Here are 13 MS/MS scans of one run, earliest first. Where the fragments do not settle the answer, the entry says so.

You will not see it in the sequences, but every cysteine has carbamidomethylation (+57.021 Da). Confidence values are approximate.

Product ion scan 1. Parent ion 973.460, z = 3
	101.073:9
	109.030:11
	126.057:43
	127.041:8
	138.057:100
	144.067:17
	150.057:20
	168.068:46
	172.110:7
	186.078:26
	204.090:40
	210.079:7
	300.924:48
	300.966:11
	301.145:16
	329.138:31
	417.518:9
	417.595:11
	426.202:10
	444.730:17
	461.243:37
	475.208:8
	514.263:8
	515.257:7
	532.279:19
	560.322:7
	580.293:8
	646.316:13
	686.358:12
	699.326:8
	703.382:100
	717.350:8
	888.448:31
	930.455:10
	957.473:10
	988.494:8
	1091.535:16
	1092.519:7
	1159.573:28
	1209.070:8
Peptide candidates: none found

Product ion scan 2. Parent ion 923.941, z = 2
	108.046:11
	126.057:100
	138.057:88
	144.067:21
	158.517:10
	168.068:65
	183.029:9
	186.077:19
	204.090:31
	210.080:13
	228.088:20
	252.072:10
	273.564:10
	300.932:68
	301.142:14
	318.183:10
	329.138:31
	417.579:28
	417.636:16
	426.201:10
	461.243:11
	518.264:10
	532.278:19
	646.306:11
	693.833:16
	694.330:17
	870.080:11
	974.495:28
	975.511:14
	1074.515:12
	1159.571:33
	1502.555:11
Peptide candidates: unknown

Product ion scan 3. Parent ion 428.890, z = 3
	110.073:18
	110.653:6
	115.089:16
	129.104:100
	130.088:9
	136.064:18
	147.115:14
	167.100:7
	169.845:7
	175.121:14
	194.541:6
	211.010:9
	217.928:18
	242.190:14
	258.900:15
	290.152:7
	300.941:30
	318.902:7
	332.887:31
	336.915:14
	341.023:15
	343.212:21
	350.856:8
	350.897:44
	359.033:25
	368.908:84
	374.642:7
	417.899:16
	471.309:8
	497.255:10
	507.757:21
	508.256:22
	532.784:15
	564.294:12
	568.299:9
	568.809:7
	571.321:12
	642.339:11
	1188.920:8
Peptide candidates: no reliable match

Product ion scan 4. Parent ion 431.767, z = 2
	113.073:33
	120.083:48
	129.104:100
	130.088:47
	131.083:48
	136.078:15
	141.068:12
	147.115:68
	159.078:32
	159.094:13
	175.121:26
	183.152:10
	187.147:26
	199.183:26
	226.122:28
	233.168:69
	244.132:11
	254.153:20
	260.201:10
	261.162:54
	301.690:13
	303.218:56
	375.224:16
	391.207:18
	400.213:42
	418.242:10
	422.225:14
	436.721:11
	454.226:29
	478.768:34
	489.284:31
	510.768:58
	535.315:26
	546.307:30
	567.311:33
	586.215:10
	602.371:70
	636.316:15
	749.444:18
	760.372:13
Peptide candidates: {"LFLADKR": 0.95}
Peak assignments:
	113.073:33 = n/a
	120.083:48 = immonium F
	129.104:100 = n/a
	130.088:47 = n/a
	131.083:48 = n/a
	136.078:15 = n/a
	141.068:12 = n/a
	147.115:68 = n/a
	159.078:32 = n/a
	159.094:13 = n/a
	175.121:26 = y1
	183.152:10 = n/a
	187.147:26 = n/a
	199.183:26 = n/a
	226.122:28 = n/a
	233.168:69 = a2
	244.132:11 = n/a
	254.153:20 = n/a
	260.201:10 = n/a
	261.162:54 = b2
	301.690:13 = y5^2+
	303.218:56 = y2
	375.224:16 = y6^2+
	391.207:18 = n/a
	400.213:42 = n/a
	418.242:10 = y3
	422.225:14 = n/a
	436.721:11 = n/a
	454.226:29 = n/a
	478.768:34 = n/a
	489.284:31 = y4
	510.768:58 = n/a
	535.315:26 = n/a
	546.307:30 = n/a
	567.311:33 = n/a
	586.215:10 = n/a
	602.371:70 = y5
	636.316:15 = n/a
	749.444:18 = y6
	760.372:13 = n/a

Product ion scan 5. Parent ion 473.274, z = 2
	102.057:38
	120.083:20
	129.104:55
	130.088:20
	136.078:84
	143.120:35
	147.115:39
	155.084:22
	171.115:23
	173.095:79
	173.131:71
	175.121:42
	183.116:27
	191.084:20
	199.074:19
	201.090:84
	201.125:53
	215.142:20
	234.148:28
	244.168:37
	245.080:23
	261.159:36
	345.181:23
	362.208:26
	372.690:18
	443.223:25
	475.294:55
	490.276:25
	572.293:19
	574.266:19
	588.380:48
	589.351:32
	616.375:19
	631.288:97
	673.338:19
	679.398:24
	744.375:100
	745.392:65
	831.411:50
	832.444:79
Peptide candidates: {"LSEELLNK": 0.95}
Peak assignments:
	102.057:38 = immonium E
	120.083:20 = n/a
	129.104:55 = y1-H2O
	130.088:20 = y1-NH3
	136.078:84 = n/a
	143.120:35 = n/a
	147.115:39 = y1
	155.084:22 = n/a
	171.115:23 = n/a
	173.095:79 = n/a
	173.131:71 = a2
	175.121:42 = n/a
	183.116:27 = b2-H2O
	191.084:20 = n/a
	199.074:19 = n/a
	201.090:84 = n/a
	201.125:53 = b2
	215.142:20 = n/a
	234.148:28 = n/a
	244.168:37 = y4^2+
	245.080:23 = n/a
	261.159:36 = y2
	345.181:23 = n/a
	362.208:26 = n/a
	372.690:18 = n/a
	443.223:25 = n/a
	475.294:55 = n/a
	490.276:25 = n/a
	572.293:19 = b5
	574.266:19 = n/a
	588.380:48 = n/a
	589.351:32 = n/a
	616.375:19 = y5
	631.288:97 = n/a
	673.338:19 = n/a
	679.398:24 = n/a
	744.375:100 = n/a
	745.392:65 = n/a
	831.411:50 = n/a
	832.444:79 = y7

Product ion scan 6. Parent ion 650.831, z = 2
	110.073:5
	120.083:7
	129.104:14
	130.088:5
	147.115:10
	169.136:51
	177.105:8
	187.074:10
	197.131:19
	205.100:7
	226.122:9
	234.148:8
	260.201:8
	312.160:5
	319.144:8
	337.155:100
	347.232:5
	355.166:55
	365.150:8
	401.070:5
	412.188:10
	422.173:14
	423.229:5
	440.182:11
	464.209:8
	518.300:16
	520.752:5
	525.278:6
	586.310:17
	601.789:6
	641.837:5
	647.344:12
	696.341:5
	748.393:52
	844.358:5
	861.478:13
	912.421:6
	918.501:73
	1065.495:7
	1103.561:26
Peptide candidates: none found

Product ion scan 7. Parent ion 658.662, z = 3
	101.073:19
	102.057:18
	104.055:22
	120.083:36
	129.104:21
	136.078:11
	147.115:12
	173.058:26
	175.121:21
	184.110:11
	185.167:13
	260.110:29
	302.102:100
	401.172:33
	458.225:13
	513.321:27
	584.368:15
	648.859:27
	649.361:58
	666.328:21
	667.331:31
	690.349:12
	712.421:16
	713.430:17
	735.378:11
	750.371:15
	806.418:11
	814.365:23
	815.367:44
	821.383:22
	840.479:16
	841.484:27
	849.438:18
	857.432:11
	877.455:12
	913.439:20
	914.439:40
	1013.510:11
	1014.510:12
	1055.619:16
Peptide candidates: unknown

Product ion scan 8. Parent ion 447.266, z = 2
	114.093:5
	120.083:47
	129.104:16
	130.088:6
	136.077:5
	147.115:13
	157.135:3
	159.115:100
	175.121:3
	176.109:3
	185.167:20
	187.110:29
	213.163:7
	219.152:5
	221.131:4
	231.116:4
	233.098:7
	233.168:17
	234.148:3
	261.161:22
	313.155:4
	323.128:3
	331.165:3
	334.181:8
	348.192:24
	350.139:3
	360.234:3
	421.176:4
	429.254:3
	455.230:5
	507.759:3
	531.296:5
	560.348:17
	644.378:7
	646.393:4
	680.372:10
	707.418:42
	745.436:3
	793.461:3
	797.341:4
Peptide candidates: {"SVFLVSNK": 0.70}
Peak assignments:
	114.093:5 = n/a
	120.083:47 = immonium F
	129.104:16 = y1-H2O
	130.088:6 = y1-NH3
	136.077:5 = n/a
	147.115:13 = y1
	157.135:3 = n/a
	159.115:100 = a2
	175.121:3 = n/a
	176.109:3 = n/a
	185.167:20 = internal LV-CO
	187.110:29 = b2
	213.163:7 = internal LV
	219.152:5 = n/a
	221.131:4 = n/a
	231.116:4 = n/a
	233.098:7 = n/a
	233.168:17 = n/a
	234.148:3 = n/a
	261.161:22 = y2
	313.155:4 = n/a
	323.128:3 = n/a
	331.165:3 = y3-NH3
	334.181:8 = b3
	348.192:24 = y3
	350.139:3 = n/a
	360.234:3 = internal VFL
	421.176:4 = n/a
	429.254:3 = b4-H2O
	455.230:5 = n/a
	507.759:3 = n/a
	531.296:5 = n/a
	560.348:17 = y5
	644.378:7 = n/a
	646.393:4 = n/a
	680.372:10 = n/a
	707.418:42 = y6
	745.436:3 = n/a
	793.461:3 = n/a
	797.341:4 = n/a

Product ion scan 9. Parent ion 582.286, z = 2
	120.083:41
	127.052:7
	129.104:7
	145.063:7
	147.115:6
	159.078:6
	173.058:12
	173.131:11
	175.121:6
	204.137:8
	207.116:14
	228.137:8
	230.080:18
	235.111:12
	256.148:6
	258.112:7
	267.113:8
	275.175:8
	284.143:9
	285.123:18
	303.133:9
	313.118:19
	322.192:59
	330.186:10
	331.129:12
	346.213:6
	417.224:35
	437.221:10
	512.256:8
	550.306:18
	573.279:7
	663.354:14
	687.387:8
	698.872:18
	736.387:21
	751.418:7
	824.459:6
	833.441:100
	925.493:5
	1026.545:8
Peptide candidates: no peptide assigned

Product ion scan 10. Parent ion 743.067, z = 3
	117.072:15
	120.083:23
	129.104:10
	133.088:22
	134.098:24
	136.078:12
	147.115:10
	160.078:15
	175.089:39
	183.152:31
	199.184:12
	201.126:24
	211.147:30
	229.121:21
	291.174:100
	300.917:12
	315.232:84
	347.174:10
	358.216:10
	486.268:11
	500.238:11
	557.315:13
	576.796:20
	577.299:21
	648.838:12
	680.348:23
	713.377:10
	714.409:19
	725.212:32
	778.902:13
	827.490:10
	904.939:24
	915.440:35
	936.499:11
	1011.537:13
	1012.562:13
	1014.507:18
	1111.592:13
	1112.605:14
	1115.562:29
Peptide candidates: none found

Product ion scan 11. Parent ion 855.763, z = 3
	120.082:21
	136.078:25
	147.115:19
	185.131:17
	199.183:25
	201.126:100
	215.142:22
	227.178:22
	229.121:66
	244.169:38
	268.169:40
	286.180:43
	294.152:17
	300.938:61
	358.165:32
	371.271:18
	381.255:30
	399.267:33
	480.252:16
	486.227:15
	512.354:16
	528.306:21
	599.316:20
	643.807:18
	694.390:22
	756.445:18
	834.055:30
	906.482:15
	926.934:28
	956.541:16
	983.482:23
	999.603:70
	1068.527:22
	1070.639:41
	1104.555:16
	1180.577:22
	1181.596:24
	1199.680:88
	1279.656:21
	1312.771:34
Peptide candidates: no peptide assigned

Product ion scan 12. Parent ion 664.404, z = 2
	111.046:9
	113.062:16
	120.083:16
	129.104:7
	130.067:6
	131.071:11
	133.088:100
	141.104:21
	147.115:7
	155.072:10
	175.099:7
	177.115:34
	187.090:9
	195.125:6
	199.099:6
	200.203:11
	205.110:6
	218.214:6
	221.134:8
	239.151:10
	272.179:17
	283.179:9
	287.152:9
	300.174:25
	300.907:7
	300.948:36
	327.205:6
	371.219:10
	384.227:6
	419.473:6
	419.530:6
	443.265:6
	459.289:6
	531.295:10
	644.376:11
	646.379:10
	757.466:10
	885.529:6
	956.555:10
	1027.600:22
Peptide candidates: unidentified

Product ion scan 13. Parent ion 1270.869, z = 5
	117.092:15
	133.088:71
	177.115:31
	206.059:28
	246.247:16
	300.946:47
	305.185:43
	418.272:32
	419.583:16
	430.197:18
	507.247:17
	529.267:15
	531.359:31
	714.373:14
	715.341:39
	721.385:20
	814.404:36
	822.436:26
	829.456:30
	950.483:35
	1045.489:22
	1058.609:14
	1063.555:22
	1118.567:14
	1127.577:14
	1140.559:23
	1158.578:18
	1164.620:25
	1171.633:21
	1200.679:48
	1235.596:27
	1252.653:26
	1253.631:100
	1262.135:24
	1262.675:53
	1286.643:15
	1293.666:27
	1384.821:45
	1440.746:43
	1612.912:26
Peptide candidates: unassigned

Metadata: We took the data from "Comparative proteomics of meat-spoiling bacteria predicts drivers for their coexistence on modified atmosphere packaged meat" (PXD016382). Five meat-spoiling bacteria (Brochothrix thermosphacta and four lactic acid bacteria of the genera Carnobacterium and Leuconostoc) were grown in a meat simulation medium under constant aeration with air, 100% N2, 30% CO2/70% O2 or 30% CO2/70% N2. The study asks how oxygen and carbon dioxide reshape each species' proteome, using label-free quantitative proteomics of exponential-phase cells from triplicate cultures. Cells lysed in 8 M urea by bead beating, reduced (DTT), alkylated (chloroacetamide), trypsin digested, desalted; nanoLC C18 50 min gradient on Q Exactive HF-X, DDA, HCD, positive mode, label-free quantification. The sample: material: bacterial cells; medium: meat simulation medium; time: exponential growth phase. Cleaved with trypsin. Setup: Q Exactive HF-X, HCD.